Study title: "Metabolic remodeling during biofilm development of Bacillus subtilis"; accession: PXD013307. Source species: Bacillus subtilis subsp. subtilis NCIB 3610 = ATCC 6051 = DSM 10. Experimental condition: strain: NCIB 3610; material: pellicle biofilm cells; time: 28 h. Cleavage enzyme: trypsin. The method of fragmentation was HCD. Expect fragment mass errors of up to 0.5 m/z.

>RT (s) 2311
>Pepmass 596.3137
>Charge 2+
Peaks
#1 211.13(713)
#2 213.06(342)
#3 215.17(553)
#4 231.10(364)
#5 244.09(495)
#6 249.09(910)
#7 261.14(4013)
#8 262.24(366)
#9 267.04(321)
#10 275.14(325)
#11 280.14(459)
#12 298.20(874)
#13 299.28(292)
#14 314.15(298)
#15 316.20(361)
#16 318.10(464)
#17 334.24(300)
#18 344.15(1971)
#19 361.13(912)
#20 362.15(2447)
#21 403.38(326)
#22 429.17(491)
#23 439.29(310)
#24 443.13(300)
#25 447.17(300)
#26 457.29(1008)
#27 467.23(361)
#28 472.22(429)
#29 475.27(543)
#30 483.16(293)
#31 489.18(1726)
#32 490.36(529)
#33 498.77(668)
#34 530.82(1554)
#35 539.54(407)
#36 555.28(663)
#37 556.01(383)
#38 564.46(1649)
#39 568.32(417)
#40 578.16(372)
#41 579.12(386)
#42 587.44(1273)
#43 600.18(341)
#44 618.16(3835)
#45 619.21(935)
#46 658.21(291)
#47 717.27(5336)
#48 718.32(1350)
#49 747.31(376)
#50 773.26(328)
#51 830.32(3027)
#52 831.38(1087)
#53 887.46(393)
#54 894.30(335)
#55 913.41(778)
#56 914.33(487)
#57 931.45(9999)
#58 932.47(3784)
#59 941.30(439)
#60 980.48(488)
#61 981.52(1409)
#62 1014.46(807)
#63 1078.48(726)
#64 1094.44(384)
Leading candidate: IM[+15.9949]TLVEQWR
Estimated probability: 99%
PTMs: oxidation on M2
Elemental formula: C53H86N14O15S
Backbone bonds with an ion: 7 of 8
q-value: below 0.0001
Species: Bacillus subtilis
Order not shown by the fragments: W8-R9
Fragment annotation:
- b2, 261.14
- a3, 334.24
- b3-H2O or y2-NH3, 344.15
- y2, 361.13
- b3, 362.15
- a4, 447.17
- b4-H2O or y7-H2O 2+, 457.29
- y3-NH3, 472.22
- b4, 475.27
- y3, 489.18
- y3 13C, 490.36
- y8-H2O 2+, 530.82
- precursor-H2O 2+, 587.44
- y4-H2O, 600.18
- y4, 618.16
- y4 13C, 619.21
- y5, 717.27
- y5 13C, 718.32
- y6, 830.32
- b7, 831.38
- y7-H2O, 913.41
- y7, 931.45
- y7 13C, 932.47
- y8, 1078.48